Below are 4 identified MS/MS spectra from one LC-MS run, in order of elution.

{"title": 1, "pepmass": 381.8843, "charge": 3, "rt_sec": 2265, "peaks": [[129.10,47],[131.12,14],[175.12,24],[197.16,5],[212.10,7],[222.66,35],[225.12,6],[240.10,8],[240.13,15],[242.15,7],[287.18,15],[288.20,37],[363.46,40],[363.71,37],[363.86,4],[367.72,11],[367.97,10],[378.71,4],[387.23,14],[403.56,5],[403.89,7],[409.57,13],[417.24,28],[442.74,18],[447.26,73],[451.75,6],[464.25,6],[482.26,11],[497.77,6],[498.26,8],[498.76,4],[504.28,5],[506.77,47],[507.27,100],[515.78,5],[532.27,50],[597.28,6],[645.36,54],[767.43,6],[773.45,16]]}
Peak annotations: {"175.12": "y_1", "288.20": "y_2", "417.24": "y_3", "532.27": "y_4", "645.36": "y_5", "773.45": "y_6", "387.23": "y_6 2+", "451.75": "y_7 2+", "515.78": "y_8 2+", "242.15": "b_2", "378.71": "y_6-NH3 2+", "442.74": "y_7-H2O 2+", "506.77": "y_8-H2O 2+", "507.27": "y_8-NH3 2+", "225.12": "b_2-NH3", "482.26": "b_4-NH3"}
First choice: LQEKLDELR [99%]
Chemical formula: C49H86N14O17 | Error: +1.3 ppm | Bonds covered: 8 of 8 | Order not shown by the fragments: none

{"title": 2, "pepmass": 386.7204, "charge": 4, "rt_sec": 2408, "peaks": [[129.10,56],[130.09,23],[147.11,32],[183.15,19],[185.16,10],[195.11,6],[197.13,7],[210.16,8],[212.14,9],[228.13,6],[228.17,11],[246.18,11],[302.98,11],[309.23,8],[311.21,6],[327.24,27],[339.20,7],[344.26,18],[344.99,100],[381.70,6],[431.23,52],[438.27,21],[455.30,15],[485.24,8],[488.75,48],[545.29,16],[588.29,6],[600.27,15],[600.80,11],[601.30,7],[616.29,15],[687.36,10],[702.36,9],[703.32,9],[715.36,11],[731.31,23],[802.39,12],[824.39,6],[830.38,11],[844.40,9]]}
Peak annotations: {"147.11": "y_1", "246.18": "y_2", "381.70": "y_6 2+", "431.23": "y_7 2+", "488.75": "y_8 2+", "545.29": "y_9 2+", "228.17": "b_2", "327.24": "b_3", "455.30": "b_4", "129.10": "y_1-H2O", "130.09": "y_1-NH3", "600.80": "y_10-NH3 2+", "210.16": "b_2-H2O", "309.23": "b_3-H2O", "438.27": "b_4-NH3", "228.13": "int. VQ", "485.24": "int. VRDN"}
First choice: KVVQLDVRDNMVK [99%]
Chemical formula: C66H118N20O20S | Error: -1.7 ppm | Bonds covered: 8 of 12 | Order not shown by the fragments: K1-V2, R8-M11

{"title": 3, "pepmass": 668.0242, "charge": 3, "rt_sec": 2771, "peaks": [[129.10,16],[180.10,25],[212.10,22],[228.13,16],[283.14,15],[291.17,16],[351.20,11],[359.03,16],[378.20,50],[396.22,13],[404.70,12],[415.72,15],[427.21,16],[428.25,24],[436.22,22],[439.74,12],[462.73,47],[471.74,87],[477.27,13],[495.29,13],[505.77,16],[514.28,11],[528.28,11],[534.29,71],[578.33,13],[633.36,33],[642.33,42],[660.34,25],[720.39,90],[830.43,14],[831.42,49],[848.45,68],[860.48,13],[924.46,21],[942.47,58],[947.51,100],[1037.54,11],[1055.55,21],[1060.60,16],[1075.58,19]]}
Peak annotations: {"291.17": "y_3", "378.20": "y_4", "477.27": "y_5", "534.29": "y_6", "633.36": "y_7", "720.39": "y_8", "848.45": "y_9", "947.51": "y_10", "1060.60": "y_11", "660.34": "b_6", "436.22": "b_8 2+", "942.47": "b_9", "471.74": "b_9 2+", "1055.55": "b_10", "528.28": "b_10 2+", "129.10": "y_1-H2O", "830.43": "y_9-H2O", "831.42": "y_9-NH3", "415.72": "y_9-H2O 2+", "396.22": "b_4-H2O", "495.29": "b_5-H2O", "642.33": "b_6-H2O", "427.21": "b_8-H2O 2+", "924.46": "b_9-H2O", "462.73": "b_9-H2O 2+", "1037.54": "b_10-H2O", "212.10": "int. PN", "228.13": "int. VQ", "283.14": "int. PNA", "428.25": "int. IVQS"}
First choice: EGVKVM(ox)PNAIVQSVGVSSGK [99%]
Chemical formula: C85H148N24O29S | Error: -2.8 ppm | Bonds covered: 11 of 19 | Order not shown by the fragments: E1-M6, P7-N8, S18-K20

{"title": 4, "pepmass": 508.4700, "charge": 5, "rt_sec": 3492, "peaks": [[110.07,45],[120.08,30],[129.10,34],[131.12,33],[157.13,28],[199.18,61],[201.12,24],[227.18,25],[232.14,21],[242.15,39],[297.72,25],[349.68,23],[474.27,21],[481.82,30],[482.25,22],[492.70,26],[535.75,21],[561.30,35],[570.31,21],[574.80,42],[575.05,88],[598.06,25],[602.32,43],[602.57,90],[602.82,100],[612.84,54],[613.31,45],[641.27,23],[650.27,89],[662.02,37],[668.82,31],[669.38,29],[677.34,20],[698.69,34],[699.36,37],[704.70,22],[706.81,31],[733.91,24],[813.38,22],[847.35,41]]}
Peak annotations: {"232.14": "y_2", "474.27": "y_4", "561.30": "y_5", "349.68": "y_6 2+", "813.38": "y_7", "612.84": "y_11 2+", "669.38": "y_12 2+", "733.91": "y_13 2+", "704.70": "y_18 3+", "242.15": "b_2", "677.34": "b_12-NH3 2+", "110.07": "immonium H"}
First choice: LQAIEHELHELGLLKDHSLEGR as its M+1 isotope [85%]; else LQ(deam)AIEHELHELGLLKDHSLEGR [5%]
Chemical formula: C111H181N33O35 | Bonds covered: 10 of 21 | Order not shown by the fragments: L1-Q2, A3-I4, E5-H9, G12-K15, L19-E20, G21-R22

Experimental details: This one is from Homo sapiens. Proteins were cut into peptides with trypsin. Peptides were fragmented with HCD.